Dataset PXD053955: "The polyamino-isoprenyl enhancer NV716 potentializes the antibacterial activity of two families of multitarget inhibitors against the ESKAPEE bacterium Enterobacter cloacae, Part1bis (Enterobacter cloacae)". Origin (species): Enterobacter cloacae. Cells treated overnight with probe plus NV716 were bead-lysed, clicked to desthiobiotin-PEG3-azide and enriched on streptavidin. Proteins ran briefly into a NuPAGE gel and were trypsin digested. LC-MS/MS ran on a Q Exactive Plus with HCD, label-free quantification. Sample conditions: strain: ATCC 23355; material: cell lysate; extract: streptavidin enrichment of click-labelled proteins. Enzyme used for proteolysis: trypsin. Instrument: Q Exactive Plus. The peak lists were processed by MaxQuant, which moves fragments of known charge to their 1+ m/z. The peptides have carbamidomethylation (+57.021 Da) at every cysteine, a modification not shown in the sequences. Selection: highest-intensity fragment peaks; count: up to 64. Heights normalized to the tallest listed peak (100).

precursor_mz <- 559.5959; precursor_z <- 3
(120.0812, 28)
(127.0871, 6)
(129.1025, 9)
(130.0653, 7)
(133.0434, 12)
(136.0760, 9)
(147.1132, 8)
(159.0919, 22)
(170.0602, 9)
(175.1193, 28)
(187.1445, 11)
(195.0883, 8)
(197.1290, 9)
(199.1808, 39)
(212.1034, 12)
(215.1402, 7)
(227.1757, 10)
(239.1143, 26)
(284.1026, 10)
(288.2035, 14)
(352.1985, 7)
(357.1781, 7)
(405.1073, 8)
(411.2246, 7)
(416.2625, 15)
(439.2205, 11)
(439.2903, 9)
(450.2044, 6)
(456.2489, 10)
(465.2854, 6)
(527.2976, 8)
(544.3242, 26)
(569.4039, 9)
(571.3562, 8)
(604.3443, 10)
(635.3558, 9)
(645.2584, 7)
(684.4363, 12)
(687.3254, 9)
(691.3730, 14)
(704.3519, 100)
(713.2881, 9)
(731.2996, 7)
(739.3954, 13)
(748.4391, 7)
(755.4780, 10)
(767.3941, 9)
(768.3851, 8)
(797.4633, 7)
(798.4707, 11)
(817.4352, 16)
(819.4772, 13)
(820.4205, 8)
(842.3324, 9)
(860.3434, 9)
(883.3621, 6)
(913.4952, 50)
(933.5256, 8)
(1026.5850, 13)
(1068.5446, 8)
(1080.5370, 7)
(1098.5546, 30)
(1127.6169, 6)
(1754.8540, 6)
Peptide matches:
* QLDVCDEICQQIR 99%
Formula: C67H113N21O25S2; Monoisotopic mass: 1675.7658 Da; Explained intensity: 35%; Bonds covered: 9 of 12; Precursor neutral mass: 1675.766 Da; Order not fixed by the main ion series: Q1-D3, C5-D6
Assignments:
(120.0812, 28) = ?
(127.0871, 6) = ?
(129.1025, 9) = ?
(130.0653, 7) = ?
(133.0434, 12) = immonium C(cam)
(136.0760, 9) = ?
(147.1132, 8) = ?
(159.0919, 22) = ?
(170.0602, 9) = ?
(175.1193, 28) = y1+
(187.1445, 11) = ?
(195.0883, 8) = ?
(197.1290, 9) = ?
(199.1808, 39) = ?
(212.1034, 12) = ?
(215.1402, 7) = ?
(227.1757, 10) = ?
(239.1143, 26) = ?
(284.1026, 10) = ?
(288.2035, 14) = y2+
(352.1985, 7) = ?
(357.1781, 7) = b3+
(405.1073, 8) = int(CDE)
(411.2246, 7) = ?
(416.2625, 15) = y3+
(439.2205, 11) = b4-NH3+
(439.2903, 9) = ?
(450.2044, 6) = ?
(456.2489, 10) = b4+
(465.2854, 6) = ?
(527.2976, 8) = y4-NH3+
(544.3242, 26) = y4+
(569.4039, 9) = ?
(571.3562, 8) = ?
(604.3443, 10) = ?
(635.3558, 9) = ?
(645.2584, 7) = ?
(684.4363, 12) = ?
(687.3254, 9) = y5-NH3+
(691.3730, 14) = ?
(704.3519, 100) = y5+
(713.2881, 9) = b6-H2O+
(731.2996, 7) = b6+
(739.3954, 13) = ?
(748.4391, 7) = ?
(755.4780, 10) = ?
(767.3941, 9) = ?
(768.3851, 8) = ?
(797.4633, 7) = ?
(798.4707, 11) = ?
(817.4352, 16) = y6+
(819.4772, 13) = ?
(820.4205, 8) = ?
(842.3324, 9) = b7-H2O+
(860.3434, 9) = b7+
(883.3621, 6) = ?
(913.4952, 50) = ?
(933.5256, 8) = ?
(1026.5850, 13) = ?
(1068.5446, 8) = ?
(1080.5370, 7) = ?
(1098.5546, 30) = ?
(1127.6169, 6) = ?
(1754.8540, 6) = ?